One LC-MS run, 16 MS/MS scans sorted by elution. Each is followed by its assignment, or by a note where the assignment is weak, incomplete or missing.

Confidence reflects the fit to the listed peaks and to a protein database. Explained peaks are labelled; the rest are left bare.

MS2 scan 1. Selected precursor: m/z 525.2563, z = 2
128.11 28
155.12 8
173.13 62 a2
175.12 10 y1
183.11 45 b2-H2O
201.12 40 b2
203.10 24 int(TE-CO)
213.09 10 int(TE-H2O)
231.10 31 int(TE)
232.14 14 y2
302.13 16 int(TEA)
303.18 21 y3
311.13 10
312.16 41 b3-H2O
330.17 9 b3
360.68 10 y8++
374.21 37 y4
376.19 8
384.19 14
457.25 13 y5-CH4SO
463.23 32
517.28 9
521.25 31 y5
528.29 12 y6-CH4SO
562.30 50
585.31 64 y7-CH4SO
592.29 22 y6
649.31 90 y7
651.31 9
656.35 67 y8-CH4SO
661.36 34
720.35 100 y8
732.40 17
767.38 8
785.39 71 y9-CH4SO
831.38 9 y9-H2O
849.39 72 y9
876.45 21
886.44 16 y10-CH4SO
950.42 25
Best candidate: VTEAGAM(ox)AAGR - near certain
Elemental formula: C41H72N14O16S; Theoretical neutral mass: 1048.4971 Da; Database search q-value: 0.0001; Observed mass: 1048.498 Da

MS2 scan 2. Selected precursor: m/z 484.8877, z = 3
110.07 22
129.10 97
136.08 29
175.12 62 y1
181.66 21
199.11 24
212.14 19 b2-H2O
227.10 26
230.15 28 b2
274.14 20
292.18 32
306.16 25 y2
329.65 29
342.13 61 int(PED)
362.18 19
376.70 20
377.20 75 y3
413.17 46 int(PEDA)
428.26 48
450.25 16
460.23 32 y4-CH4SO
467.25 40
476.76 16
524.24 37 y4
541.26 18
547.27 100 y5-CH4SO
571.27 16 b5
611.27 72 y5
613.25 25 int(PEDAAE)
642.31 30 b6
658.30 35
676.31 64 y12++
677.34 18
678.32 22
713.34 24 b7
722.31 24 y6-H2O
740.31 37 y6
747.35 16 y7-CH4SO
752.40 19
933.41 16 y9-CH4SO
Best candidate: TKPEDAAESM(ox)AMR - near certain
Elemental formula: C57H97N17O23S2; Theoretical neutral mass: 1451.6385 Da; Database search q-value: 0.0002; Observed mass: 1451.641 Da

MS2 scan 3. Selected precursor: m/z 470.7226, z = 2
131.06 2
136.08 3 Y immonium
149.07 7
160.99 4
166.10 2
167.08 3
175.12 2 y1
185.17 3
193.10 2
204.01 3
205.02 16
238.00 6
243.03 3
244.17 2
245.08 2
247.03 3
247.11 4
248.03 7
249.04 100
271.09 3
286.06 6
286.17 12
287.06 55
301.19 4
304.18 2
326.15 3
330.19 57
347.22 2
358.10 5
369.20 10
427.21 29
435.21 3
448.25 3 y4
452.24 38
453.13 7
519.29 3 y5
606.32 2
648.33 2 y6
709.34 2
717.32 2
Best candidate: EYEASVSR - very likely
Elemental formula: C39H61N11O16; Theoretical neutral mass: 939.4298 Da; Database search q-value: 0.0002; Observed mass: 939.431 Da

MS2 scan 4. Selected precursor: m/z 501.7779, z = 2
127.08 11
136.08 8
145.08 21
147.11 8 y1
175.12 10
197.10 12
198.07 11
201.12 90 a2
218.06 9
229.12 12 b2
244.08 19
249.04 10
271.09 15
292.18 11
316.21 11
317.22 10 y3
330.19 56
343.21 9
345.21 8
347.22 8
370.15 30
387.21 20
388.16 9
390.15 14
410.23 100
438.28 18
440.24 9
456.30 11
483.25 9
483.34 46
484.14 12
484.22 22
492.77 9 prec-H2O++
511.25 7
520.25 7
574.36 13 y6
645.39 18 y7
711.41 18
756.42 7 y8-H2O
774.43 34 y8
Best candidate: DIEAGTVAVK - near certain
Elemental formula: C43H75N11O16; Theoretical neutral mass: 1001.5393 Da; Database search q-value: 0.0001; Observed mass: 1001.541 Da

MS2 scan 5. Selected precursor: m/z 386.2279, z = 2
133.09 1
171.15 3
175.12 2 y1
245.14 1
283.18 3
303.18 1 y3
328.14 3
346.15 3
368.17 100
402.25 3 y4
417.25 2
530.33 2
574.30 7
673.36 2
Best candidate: AQGIVAGR - very likely
Elemental formula: C32H58N12O10; Theoretical neutral mass: 770.4399 Da; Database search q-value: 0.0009; Observed mass: 770.441 Da

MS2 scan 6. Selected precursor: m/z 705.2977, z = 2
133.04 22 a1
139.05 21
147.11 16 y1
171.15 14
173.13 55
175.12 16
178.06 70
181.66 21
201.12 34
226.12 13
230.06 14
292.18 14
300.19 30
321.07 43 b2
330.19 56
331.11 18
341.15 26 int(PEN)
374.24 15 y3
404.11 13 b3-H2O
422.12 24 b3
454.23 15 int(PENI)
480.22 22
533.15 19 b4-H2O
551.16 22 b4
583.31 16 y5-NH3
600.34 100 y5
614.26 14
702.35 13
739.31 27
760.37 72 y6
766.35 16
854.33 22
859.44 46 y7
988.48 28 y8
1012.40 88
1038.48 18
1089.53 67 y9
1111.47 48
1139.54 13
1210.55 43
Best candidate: C(cam)C(cam)TEVC(cam)PENIK - near certain
Elemental formula: C55H92N16O21S3; Theoretical neutral mass: 1408.5785 Da; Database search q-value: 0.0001; Observed mass: 1408.581 Da
Likely interfering peptide: TVVVGTDGSDSSMR/2 at m/z 705.83, with y1 175.12, b2 201.12, b3 300.19, y4 480.22, y7 739.31, y8 854.33, y10 1012.40, y11 1111.47

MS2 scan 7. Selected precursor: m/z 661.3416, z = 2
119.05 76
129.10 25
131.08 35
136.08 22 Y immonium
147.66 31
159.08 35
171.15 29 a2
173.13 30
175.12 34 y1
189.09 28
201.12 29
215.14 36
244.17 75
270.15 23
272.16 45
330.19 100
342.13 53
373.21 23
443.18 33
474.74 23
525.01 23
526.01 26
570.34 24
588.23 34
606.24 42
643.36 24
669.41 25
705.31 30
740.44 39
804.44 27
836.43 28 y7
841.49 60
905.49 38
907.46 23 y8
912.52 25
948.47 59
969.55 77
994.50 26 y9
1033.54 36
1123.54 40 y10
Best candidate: VVESAGVNDLYR - very likely
Elemental formula: C57H92N16O20; Theoretical neutral mass: 1320.6674 Da; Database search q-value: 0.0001; Observed mass: 1320.669 Da

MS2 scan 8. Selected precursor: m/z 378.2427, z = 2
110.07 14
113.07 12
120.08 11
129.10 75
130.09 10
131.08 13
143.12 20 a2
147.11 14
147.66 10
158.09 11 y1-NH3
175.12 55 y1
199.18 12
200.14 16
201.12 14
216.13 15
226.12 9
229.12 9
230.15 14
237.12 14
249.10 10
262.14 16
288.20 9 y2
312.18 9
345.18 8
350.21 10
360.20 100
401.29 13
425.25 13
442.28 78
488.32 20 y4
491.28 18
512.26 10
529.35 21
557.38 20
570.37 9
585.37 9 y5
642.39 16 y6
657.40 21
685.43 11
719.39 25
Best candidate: LGPTVLR - likely or IGPTVLR - long shot
The I/L forms fit the peaks equally well.
Observed mass: 754.471 Da

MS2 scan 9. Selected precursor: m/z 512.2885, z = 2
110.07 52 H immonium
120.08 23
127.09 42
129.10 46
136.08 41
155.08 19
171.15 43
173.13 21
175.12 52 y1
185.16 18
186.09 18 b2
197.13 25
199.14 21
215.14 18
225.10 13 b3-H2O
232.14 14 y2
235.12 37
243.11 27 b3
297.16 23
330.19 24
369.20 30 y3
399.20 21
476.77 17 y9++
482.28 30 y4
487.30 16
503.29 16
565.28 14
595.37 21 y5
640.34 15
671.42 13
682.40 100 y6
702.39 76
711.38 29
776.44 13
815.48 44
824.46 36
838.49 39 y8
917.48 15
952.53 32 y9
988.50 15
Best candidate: ANGVSLLHGR - near certain
Elemental formula: C43H74N16O13; Theoretical neutral mass: 1022.5621 Da; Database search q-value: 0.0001; Observed mass: 1022.562 Da
Likely interfering peptide: VVLALQHDK/2 at m/z 511.80, with b2 199.14, y3 399.20, y5 640.34, y6 711.38, y7 824.46

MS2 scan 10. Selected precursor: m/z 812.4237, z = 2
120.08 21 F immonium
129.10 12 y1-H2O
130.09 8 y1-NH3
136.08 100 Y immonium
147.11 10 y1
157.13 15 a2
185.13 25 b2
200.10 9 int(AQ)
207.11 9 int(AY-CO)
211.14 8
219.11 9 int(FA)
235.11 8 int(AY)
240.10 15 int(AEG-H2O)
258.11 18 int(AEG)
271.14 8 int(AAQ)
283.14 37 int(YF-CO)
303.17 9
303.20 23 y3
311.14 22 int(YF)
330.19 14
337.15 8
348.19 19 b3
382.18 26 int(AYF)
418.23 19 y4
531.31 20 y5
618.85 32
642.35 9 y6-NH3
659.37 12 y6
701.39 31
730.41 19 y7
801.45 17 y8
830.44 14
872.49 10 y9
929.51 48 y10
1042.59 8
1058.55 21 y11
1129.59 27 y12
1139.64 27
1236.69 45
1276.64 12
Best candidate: LAYFAEGAAAQLDGVK - near certain
Elemental formula: C74H114N18O23; Theoretical neutral mass: 1622.8304 Da; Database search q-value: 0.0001; Observed mass: 1622.833 Da

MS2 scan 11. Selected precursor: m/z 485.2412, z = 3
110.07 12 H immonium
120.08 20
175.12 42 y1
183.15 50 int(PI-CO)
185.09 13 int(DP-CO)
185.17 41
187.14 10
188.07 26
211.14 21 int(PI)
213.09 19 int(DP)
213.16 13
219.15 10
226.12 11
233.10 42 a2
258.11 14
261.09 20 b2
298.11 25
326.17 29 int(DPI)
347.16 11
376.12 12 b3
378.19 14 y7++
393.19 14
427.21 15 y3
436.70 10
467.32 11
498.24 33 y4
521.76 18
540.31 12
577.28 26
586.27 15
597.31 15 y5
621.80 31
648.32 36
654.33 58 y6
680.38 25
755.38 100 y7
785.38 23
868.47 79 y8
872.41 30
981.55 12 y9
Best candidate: MEDPILTGVAHDR - near certain
Elemental formula: C61H100N18O21S; Theoretical neutral mass: 1452.7031 Da; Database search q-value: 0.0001; Observed mass: 1452.702 Da

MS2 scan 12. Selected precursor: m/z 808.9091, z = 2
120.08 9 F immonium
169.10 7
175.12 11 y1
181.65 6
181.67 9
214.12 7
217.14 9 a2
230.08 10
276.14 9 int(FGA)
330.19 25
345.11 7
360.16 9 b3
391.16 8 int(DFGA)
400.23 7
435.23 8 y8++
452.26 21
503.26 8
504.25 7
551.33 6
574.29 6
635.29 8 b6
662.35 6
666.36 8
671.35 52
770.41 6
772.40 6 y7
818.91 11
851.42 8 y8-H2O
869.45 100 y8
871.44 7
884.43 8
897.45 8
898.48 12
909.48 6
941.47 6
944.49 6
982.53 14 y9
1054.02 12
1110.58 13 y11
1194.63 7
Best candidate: MLDFGALPPEINSGR - very likely
Elemental formula: C71H113N19O22S; Theoretical neutral mass: 1615.8028 Da; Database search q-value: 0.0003; Observed mass: 1615.804 Da
Likely interfering peptide: NDDEPAEM(ox)LSIADVEIDVPAHK/3 at m/z 808.71, with b2 230.08, b3 345.11, y4 452.26, y5 551.33, y6 666.36

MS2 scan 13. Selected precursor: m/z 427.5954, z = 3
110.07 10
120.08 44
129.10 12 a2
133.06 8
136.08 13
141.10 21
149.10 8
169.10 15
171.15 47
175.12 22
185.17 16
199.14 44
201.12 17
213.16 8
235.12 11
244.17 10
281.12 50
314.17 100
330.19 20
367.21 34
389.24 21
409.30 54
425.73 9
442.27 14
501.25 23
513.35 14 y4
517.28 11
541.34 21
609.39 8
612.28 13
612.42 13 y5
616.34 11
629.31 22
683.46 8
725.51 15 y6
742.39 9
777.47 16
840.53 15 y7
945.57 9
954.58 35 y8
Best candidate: VGAVNDLVRPLK - very likely
Elemental formula: C57H101N17O16; Theoretical neutral mass: 1279.7612 Da; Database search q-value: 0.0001; Observed mass: 1279.764 Da
Likely interfering peptide: KAEIVLQYYR/3 at m/z 428.24, with y1 175.12, b4 442.27, y3 501.25, b5 541.34, y4 629.31, y5 742.39

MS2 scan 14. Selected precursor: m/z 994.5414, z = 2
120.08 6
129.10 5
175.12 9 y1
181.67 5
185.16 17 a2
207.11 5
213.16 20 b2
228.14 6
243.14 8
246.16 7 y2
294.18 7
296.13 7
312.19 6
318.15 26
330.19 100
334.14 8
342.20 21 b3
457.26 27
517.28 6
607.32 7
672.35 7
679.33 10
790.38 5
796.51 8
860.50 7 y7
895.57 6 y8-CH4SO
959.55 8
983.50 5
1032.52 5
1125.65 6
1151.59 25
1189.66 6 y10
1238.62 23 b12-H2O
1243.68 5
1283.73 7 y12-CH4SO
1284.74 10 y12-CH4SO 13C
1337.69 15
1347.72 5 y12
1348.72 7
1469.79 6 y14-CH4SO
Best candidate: VLEIGEGTTEVQLM(ox)LIAR - very likely
Elemental formula: C86H150N22O29S; Theoretical neutral mass: 1987.0660 Da; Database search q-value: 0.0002; Observed mass: 1987.068 Da

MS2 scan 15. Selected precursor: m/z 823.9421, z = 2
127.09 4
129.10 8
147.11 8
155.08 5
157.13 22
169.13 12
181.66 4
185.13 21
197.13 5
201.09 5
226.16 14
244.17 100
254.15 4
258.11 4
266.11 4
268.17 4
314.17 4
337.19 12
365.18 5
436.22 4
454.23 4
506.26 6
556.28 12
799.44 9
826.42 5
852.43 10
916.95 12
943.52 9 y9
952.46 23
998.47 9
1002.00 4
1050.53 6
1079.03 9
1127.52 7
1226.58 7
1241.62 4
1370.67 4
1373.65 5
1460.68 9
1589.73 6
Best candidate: LLAENYGAAIDEVLR - toss-up
Observed mass: 1645.870 Da
Likely interfering peptide: LAEGPVAESFVEGDRNPPVFDPK/3 at m/z 824.08, with y1 147.11, b2 185.13, y2 244.17, b3 314.17, y4 506.26, y7 799.44, y11 1241.62, y12 1370.67

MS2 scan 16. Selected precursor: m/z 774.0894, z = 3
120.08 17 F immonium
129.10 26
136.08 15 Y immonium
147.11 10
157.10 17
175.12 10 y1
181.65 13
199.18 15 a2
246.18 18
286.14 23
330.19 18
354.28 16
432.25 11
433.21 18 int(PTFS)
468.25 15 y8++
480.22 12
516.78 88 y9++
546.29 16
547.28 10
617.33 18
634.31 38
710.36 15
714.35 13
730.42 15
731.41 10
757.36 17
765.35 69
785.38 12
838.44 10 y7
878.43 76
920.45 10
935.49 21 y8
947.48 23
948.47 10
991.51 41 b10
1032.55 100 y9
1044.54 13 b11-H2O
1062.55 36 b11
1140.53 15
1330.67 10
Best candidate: LLDTAAVYGSALIPPTFSSQLR - very likely
Elemental formula: C106H170N26O32; Theoretical neutral mass: 2319.2474 Da; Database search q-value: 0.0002; Observed mass: 2319.246 Da

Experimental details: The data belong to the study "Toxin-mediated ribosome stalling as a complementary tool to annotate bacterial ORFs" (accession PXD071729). Sample organism: Mycobacterium tuberculosis H37Rv. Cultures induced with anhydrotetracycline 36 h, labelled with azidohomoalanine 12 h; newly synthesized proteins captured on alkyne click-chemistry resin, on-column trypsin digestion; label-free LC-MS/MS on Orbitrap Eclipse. The digest was prepared with trypsin. Acquisition instrument: Orbitrap Eclipse.